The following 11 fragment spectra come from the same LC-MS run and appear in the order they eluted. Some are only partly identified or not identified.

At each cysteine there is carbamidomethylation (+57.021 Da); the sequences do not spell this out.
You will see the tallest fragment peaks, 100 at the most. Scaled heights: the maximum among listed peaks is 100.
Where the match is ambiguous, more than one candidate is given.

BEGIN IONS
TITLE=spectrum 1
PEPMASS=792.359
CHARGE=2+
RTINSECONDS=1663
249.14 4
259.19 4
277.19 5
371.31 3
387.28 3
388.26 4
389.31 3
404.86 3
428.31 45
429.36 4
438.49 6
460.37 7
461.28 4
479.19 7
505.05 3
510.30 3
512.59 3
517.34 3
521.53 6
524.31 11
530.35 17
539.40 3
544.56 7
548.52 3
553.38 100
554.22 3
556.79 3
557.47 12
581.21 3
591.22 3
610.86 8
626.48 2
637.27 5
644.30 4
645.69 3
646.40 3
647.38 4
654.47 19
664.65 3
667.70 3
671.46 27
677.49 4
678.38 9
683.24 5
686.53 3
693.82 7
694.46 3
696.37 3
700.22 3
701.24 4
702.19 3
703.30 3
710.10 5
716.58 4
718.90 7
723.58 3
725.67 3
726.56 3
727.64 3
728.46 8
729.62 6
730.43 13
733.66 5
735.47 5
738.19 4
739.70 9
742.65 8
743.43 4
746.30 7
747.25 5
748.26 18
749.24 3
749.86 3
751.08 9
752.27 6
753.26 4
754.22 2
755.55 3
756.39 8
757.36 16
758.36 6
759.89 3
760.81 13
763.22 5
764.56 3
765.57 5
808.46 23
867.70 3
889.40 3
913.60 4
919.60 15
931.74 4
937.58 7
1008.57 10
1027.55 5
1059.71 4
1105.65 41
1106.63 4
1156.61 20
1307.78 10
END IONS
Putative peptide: FESDPAT[+27.9949]HNEPGVR
Match confidence: high, 90%
Not ruled out: none found
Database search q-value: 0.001
Protein match: Septin-11 (Septin11, B3GNI6)
Explained peaks: 428.31 y4 | 557.47 y5 | 671.46 y6 | 808.46 y7 | 937.58 y8 | 1008.57 y9 | 1105.65 y10 | 553.38 y10++ | 1307.78 y12 | 277.19 b2 | 479.19 b4 | 647.38 b6 | 913.60 b8 | 1027.55 b9 | 1156.61 b10 | 539.40 y5-H2O | 919.60 y8-H2O | 259.19 b2-H2O | 249.14 a2 | 654.47 y12++ or y6-NH3 | 429.36 y4 M+1 | 1106.63 y10 M+1

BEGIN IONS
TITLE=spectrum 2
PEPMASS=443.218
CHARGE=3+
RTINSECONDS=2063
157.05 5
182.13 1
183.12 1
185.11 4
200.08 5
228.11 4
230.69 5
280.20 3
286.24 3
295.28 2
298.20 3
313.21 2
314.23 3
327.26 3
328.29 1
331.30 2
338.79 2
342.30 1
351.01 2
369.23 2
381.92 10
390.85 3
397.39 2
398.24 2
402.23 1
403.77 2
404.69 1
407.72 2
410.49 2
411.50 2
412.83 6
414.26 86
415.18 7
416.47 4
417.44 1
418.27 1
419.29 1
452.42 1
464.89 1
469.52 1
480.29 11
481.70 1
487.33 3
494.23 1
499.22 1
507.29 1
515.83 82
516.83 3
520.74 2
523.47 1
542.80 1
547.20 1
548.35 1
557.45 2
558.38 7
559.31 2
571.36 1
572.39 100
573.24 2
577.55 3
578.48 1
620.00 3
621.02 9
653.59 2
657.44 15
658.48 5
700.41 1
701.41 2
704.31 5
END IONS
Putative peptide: SPLAQMEE[-18.0106]ERR
Match confidence: low, 45%
Not ruled out: SPLAQME[-18.0106]EERR, very low, 25%; SPLAQMEEE[-18.0106]RR, very low, 15%; anything else, very low, 15%
Localization is not certain.
Explained peaks, taking the likeliest candidate: 331.30 y2 | 416.47 y6++ | 480.29 y7++ | 515.83 y8++ | 572.39 y9++ | 381.92 y9+++ | 621.02 y10++ | 414.26 y10+++ | 185.11 b2 | 298.20 b3 | 314.23 y2-NH3 | 280.20 b3-H2O

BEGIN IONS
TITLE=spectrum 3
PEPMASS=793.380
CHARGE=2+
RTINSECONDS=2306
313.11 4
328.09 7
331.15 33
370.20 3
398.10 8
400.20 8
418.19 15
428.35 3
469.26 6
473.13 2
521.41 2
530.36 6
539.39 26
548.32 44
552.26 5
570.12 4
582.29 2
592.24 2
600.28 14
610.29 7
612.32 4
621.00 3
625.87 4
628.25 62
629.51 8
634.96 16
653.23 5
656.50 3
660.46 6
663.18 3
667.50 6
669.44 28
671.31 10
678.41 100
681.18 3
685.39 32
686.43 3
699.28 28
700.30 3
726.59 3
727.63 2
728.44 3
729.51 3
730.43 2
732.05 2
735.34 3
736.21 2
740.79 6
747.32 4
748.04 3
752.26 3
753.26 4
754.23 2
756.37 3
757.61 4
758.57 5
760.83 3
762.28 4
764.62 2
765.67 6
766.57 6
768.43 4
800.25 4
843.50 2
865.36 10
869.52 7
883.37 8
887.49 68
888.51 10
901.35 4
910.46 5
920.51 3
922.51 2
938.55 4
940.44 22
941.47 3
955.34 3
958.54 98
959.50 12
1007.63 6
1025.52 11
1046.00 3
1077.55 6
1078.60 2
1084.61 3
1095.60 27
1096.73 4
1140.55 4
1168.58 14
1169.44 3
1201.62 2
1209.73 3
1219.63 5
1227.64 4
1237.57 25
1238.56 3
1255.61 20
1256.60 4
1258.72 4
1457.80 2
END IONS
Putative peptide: [+27.9949]-SDPYHATTGPLSPSK
Match confidence: moderate, 80%
Not ruled out: S[+27.9949]DPYHATTGPLSPSK, very low, 5%
Localization is not certain.
Protein match: Gap junction alpha-1 protein (Gja1, P08050)
Explained peaks, taking the likeliest candidate: 331.15 y3 | 418.19 y4 | 685.39 y7 | 887.49 y9 | 958.54 y10 | 1095.60 y11 | 548.32 y11++ | 1258.72 y12 | 678.41 y13++ | 328.09 b3 | 628.25 b5 | 699.28 b6 | 800.25 b7 | 901.35 b8 | 1168.58 b11 | 1255.61 b12 | 400.20 y4-H2O | 768.43 y8-H2O | 869.52 y9-H2O | 1077.55 y11-H2O | 539.39 y11-H2O++ | 669.44 y13-H2O++ | 473.13 b4-H2O | 681.18 b6-H2O | 883.37 b8-H2O | 940.44 b9-H2O | 1237.57 b12-H2O | 600.28 a5 | 671.31 a6 | 1140.55 a11 | 686.43 y7 M+1 | 700.30 b6 M+1 | 888.51 y9 M+1 | 959.50 y10 M+1 | 1096.73 y11 M+1 | 1169.44 b11 M+1 | 1238.56 b12-H2O M+1 | 1256.60 b12 M+1

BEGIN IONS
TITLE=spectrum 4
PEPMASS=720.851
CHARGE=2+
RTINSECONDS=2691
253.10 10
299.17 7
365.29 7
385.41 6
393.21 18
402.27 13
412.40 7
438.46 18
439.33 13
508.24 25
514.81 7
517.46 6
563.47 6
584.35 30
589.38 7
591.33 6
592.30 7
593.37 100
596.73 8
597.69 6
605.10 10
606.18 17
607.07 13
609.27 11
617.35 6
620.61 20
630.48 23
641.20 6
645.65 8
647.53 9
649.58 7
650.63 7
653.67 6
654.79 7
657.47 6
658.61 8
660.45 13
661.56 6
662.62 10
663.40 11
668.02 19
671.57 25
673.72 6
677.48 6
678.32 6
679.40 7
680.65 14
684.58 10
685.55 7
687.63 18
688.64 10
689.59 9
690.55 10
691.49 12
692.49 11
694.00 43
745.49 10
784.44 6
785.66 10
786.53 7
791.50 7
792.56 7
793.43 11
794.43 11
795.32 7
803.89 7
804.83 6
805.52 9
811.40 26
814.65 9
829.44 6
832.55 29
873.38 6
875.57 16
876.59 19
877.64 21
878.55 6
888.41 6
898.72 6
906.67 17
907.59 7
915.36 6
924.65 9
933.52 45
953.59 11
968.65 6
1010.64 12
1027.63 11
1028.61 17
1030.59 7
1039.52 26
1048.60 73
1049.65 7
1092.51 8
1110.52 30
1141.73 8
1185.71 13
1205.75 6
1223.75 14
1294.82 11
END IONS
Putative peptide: [+27.9949]-NIHDTSDLDAIAK
Match confidence: high, 85%
Not ruled out: anything else, very low, 15%
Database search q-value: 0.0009
Explained peaks: 402.27 y4 | 517.46 y5 | 630.48 y6 | 745.49 y7 | 832.55 y8 | 933.52 y9 | 1048.60 y10 | 1185.71 y11 | 593.37 y11++ | 393.21 b3 | 508.24 b4 | 609.27 b5 | 811.40 b7 | 1039.52 b9 | 1110.52 b10 | 1223.75 b11 | 385.41 y4-NH3 | 1030.59 y10-H2O | 591.33 b5-H2O | 592.30 b5-NH3 | 678.32 b6-H2O | 679.40 b6-NH3 | 793.43 b7-H2O | 1092.51 b10-H2O | 1205.75 b11-H2O | 365.29 a3 | 1049.65 y10 M+1

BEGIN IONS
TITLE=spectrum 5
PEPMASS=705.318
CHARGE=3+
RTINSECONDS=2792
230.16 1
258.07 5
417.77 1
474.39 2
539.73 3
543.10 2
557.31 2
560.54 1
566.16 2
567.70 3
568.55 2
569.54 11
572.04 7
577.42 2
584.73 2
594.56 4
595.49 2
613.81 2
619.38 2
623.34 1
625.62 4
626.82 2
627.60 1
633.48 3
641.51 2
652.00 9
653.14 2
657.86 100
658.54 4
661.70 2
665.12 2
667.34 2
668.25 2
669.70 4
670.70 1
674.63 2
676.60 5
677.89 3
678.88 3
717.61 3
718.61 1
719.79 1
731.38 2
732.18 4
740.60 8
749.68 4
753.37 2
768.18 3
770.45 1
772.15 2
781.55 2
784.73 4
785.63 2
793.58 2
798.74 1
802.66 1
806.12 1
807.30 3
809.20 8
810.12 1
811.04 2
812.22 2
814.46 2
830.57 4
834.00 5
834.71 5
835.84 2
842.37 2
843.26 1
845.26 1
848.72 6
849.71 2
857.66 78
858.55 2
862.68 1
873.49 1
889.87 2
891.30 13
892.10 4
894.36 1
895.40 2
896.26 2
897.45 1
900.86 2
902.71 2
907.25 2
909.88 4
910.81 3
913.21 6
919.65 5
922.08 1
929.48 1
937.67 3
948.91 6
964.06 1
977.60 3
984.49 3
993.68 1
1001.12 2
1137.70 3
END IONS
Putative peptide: [+27.9949]-DPCPHQVDCFLSRPTEK
Match confidence: high, 85%
Not ruled out: anything else, very low, 15%
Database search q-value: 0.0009
Protein match: Gap junction alpha-1 protein (Gja1, P08050)
Explained peaks: 830.57 y7 | 1137.70 y9 | 740.60 y12++ | 857.66 y14++ | 937.67 y15++ | 657.86 y16+++ | 984.49 b16++ | 569.54 y9++ or b9++ | 652.00 y16-H2O+++ or y16-NH3+++

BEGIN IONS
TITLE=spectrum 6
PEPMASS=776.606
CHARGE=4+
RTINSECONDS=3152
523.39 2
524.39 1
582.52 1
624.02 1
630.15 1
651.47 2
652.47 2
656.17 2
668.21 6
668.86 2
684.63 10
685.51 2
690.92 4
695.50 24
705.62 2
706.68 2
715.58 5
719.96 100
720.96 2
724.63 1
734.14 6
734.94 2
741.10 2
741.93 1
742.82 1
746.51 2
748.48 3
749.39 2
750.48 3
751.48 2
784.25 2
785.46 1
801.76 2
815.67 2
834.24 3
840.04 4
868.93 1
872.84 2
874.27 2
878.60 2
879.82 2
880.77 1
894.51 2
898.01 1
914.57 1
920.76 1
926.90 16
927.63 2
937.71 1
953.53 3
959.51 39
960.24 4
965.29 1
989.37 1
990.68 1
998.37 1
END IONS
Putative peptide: LDPYDSS[+79.9663]EDDKEYVGFATLPNQVHRK
Match confidence: low, 50%
Not ruled out: LDPYDS[+79.9663]SEDDKEYVGFATLPNQVHRK, low, 40%
Localization is not certain.
Protein match: Septin-4 (Septin4, A0A096MJN4)
Explained peaks, taking the likeliest candidate: 684.63 y12++ | 734.14 y13++ | 815.67 y14++ | 926.90 y23+++ | 959.51 y24+++

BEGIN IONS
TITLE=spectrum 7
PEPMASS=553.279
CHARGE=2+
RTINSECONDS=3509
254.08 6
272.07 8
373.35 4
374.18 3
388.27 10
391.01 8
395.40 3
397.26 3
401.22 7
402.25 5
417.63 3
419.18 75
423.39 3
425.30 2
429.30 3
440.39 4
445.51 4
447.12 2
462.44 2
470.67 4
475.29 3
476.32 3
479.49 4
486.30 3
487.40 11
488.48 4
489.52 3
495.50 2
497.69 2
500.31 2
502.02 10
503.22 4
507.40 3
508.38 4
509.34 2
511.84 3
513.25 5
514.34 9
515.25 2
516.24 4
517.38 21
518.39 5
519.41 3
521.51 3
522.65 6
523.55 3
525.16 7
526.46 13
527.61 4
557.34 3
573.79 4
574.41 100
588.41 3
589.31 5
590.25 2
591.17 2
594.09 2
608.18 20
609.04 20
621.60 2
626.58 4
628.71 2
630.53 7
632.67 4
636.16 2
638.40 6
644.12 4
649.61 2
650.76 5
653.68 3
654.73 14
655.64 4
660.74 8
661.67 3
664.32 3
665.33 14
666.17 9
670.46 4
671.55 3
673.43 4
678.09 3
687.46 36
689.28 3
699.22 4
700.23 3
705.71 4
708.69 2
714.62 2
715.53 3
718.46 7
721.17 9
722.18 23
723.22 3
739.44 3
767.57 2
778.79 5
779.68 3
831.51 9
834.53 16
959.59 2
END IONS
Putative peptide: [+27.9949]-NEFLGELQK
Match confidence: high, 85%
Not ruled out: anything else, very low, 15%
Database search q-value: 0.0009
Explained peaks: 388.27 y3 | 517.38 y4 | 574.41 y5 | 687.46 y6 | 834.53 y7 | 272.07 b2 | 419.18 b3 | 589.31 b5 | 831.51 b7 | 959.59 b8 | 500.31 y4-NH3 | 557.34 y5-NH3 | 670.46 y6-NH3 | 401.22 b3-H2O | 514.34 b4-H2O | 518.39 y4 M+1 | 590.25 b5 M+1

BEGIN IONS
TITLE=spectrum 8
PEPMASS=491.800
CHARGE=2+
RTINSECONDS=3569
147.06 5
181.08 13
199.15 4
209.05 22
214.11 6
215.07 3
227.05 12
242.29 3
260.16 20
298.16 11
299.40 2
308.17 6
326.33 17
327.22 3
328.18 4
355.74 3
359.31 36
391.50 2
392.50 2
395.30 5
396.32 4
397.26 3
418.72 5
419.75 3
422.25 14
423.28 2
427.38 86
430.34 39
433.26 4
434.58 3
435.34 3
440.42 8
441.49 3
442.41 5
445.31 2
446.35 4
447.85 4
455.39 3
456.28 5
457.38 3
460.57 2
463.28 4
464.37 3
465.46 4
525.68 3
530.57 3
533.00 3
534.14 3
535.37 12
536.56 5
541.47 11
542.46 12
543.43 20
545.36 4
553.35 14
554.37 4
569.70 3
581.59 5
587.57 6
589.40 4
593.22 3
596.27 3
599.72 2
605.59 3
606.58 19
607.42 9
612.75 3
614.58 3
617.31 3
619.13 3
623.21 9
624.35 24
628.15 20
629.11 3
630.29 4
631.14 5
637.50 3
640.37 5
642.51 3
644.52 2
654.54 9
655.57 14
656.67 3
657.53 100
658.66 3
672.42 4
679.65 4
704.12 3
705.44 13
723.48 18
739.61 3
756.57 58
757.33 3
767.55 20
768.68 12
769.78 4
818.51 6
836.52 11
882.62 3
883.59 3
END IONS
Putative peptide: T[+27.9949]PVNLAVLK
Match confidence: low, 50%
Not ruled out: [+27.9949]-TPVNLAVLK, low, 40%
Localization is not certain.
Explained peaks, taking the likeliest candidate: 147.06 y1 | 260.16 y2 | 359.31 y3 | 430.34 y4 | 543.43 y5 | 657.53 y6 | 756.57 y7 | 427.38 y8++ | 227.05 b2 | 326.33 b3 | 553.35 b5 | 624.35 b6 | 723.48 b7 | 836.52 b8 | 209.05 b2-H2O | 308.17 b3-H2O | 422.25 b4-H2O | 535.37 b5-H2O | 705.44 b7-H2O | 818.51 b8-H2O | 199.15 a2 | 298.16 a3 | 536.56 b5-H2O M+1 | 554.37 b5 M+1 | 658.66 y6 M+1

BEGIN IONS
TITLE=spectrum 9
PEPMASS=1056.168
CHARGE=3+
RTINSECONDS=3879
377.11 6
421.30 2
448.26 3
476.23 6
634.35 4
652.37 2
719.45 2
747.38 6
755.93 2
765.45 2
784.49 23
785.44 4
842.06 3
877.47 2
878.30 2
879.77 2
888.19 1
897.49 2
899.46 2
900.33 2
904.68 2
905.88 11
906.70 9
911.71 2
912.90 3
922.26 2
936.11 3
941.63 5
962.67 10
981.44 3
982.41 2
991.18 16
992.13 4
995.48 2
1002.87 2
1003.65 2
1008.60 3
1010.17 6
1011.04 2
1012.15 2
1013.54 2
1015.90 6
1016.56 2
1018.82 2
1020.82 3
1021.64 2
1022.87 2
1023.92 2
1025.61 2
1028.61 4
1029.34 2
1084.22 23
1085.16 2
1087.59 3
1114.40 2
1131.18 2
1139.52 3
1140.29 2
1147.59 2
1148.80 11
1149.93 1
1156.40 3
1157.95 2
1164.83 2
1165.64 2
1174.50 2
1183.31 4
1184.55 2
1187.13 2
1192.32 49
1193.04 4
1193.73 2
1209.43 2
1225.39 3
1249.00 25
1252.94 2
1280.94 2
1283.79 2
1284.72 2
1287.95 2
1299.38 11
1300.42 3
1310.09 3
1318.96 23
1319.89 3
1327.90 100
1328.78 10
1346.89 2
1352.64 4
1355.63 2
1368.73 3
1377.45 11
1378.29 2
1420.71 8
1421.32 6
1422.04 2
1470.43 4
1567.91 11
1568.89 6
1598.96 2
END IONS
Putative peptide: EPVSVGTLSEGEGLGADGPEQKEDTFDVFR via the M+1 peak
Match confidence: very high, 99%
Not ruled out: none found
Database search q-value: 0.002
Protein match: Splicing factor, arginine/serine-rich 14 (Predicted) (Sugp2, A6KA71)
Explained peaks: 784.49 y6 | 1284.72 y10 | 1567.91 y13 | 842.06 y14++ | 905.88 y16++ | 962.67 y17++ | 991.18 y18++ | 1084.22 y20++ | 1148.80 y21++ | 1192.32 y22++ | 1249.00 y23++ | 1299.38 y24++ | 1327.90 y25++ | 1377.45 y26++ | 1420.71 y27++ | 1470.43 y28++ | 1355.63 b14 | 981.44 b10-H2O | 1318.96 y25-H2O++ or y25-NH3++ | 785.44 y6 M+1 | 982.41 b10-H2O M+1 | 1568.89 y13 M+1

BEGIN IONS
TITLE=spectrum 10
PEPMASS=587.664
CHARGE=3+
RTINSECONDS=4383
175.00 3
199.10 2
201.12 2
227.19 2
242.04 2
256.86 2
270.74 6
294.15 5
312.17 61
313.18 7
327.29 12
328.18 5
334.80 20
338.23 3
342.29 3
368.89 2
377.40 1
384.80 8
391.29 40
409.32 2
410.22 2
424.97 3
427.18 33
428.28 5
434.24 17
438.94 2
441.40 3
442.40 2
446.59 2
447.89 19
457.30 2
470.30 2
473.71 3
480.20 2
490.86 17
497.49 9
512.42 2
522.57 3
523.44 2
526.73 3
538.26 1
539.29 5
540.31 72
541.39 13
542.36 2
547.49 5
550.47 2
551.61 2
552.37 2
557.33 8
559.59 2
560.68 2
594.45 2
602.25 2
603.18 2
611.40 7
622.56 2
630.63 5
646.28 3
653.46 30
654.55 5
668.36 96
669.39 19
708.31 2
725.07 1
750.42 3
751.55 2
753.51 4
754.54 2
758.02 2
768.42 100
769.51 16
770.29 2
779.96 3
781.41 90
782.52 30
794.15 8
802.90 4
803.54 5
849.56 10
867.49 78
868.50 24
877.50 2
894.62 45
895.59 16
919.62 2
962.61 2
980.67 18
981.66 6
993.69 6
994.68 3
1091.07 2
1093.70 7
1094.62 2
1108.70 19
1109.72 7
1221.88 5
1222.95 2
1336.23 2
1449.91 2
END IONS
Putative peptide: none found

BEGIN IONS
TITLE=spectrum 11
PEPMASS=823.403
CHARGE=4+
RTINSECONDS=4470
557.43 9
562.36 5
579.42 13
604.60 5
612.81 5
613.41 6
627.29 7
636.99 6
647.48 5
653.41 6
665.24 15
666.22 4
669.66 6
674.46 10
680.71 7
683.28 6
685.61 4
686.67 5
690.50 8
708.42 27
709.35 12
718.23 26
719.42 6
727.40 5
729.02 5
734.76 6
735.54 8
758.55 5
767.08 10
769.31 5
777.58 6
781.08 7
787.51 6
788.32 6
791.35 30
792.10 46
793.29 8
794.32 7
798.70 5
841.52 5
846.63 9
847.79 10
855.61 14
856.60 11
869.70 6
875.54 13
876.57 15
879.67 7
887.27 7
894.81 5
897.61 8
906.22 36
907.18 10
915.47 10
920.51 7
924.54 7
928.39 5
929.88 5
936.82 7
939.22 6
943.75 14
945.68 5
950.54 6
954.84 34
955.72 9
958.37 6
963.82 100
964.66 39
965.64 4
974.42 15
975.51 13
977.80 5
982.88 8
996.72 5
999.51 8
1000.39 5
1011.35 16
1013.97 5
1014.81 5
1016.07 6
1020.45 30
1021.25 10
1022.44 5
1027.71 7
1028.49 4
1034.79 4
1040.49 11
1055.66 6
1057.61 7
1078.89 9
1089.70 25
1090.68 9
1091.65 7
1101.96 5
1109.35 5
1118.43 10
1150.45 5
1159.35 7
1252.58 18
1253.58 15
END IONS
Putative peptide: [+27.9949]-DDSYRPIVDYIDTQFENYLQEELKIR
Match confidence: low, 50%
Not ruled out: DDS[+27.9949]YRPIVDYIDTQFENYLQEELKIR, very low, 25%; anything else, very low, 25%
Localization is not certain.
Explained peaks, taking the likeliest candidate: 787.51 y6 | 915.47 y7 | 906.22 y14++ | 963.82 y15++ | 1020.45 y16++ | 665.24 b5 | 875.54 b7 | 974.42 b8 | 1089.70 b9 | 791.35 b13++ | 846.63 b14-H2O++ or y13-H2O++ | 855.61 b14++ or y13++ | 1252.58 b10 or b20++ | 666.22 b5 M+1 | 1090.68 b9 M+1

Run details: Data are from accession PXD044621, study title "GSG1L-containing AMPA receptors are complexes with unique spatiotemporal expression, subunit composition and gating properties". Sample species: Rattus norvegicus. The sample: material: brain membranes; extract: affinity purified protein complexes, in-gel tryptic digest. Proteolysis: trypsin. Data acquired on LTQ Orbitrap Elite. Expect fragment mass errors of up to 0.5 m/z.